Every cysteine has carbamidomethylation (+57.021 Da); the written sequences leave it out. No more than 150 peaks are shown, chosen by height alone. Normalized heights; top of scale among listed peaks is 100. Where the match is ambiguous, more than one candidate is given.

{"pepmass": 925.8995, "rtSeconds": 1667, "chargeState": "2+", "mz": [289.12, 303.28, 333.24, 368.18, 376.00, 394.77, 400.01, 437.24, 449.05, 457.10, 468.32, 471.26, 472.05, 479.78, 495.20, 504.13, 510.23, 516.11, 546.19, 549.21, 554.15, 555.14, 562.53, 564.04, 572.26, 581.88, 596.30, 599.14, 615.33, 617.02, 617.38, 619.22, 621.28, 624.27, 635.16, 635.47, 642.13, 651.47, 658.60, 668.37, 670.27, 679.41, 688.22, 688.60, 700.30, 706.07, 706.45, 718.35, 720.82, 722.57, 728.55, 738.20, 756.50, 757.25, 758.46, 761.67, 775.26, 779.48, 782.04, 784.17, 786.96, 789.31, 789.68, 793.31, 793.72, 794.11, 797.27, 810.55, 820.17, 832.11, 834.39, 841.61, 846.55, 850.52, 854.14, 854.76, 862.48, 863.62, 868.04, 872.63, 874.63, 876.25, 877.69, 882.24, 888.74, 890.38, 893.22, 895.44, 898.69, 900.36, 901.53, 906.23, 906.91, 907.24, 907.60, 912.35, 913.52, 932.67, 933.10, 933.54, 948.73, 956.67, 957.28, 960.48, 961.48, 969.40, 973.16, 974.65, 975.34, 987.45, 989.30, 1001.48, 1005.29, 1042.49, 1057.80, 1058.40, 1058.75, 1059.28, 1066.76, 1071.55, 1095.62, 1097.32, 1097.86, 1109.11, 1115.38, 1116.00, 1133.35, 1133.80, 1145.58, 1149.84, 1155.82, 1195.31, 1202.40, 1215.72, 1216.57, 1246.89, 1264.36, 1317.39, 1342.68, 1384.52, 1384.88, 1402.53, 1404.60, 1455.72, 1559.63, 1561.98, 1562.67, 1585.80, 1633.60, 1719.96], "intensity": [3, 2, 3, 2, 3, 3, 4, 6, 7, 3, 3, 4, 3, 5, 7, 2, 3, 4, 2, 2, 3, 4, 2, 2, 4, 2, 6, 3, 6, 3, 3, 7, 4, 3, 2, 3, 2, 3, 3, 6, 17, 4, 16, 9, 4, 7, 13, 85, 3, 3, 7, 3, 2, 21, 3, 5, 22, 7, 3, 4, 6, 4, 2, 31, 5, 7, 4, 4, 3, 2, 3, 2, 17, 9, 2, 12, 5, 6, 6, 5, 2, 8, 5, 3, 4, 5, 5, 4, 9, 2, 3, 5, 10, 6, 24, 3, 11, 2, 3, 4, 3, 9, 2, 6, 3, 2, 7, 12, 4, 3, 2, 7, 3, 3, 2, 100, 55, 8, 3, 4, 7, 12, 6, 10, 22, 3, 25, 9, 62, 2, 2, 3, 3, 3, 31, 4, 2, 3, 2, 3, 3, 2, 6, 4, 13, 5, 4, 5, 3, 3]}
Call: AACGSSTASPDGAPATCAAK, firm, 99%
Modified residues: only the fixed ones | Formula: C72H119N23O30S2 | Intensity explained: 42% | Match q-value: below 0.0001 | Taxon: Prymnesium parvum | Precursor neutral mass: 1849.784 Da
Fragment ions: 289.12 y3, 303.28 b3, 621.28 y6, 635.16 b7, 688.22 b8-H2O, 706.45 b8, 718.35 y7, 775.26 b9-H2O, 789.31 y8, 793.31 b9, 846.55 y9, 854.76 y18++, 987.45 b11-H2O, 1005.29 b11, 1058.40 y11, 1115.38 b13-H2O, 1133.35 b13, 1145.58 y12, 1216.57 y13, 1384.52 b16-H2O, 1402.53 b16, 1404.60 y15, 1562.67 b17, 1633.60 b18

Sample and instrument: Species of origin: Prymnesium parvum. Experimental condition: strain: 12B1; material: lyophilized cell pellet; extract: tryptic peptides (urea/SDS lysate). Digest: trypsin. Instrument used: Orbitrap Fusion. Fragmentation used: CID. Fragment masses are of low resolution, good to about 0.5 m/z.